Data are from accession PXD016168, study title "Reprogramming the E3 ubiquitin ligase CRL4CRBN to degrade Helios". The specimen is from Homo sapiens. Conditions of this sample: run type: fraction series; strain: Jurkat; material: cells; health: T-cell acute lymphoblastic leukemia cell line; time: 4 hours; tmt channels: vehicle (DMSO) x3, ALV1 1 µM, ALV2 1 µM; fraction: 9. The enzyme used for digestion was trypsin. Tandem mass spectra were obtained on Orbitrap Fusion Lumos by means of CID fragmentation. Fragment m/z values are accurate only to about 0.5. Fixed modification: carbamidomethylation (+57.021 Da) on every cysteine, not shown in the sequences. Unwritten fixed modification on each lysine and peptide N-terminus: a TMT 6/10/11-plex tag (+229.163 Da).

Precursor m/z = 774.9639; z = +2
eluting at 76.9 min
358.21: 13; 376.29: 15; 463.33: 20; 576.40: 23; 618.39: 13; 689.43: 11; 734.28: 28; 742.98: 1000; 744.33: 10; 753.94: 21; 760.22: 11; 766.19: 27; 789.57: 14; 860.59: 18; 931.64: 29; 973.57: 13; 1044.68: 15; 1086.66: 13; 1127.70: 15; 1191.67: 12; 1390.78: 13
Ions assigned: 931.64 (y(7)) | 766.19 (precursor-H2O++) | 576.40 (y(3)) | 463.33 (y(2)) | 376.29 (y(1)) | 973.57 (b(7)) | 618.39 (b(3)) | 1086.66 (b(8)) | 689.43 (b(4))
Candidates, best first:
- QM[+15.9949]IAANVLSK | 0.99
Molecular formula: C62[13C]8H123N15[15N]2O19S | Error: +1.4 ppm | Intensity explained: 12% | Order not shown by the fragments: Q1-I3, A5-V7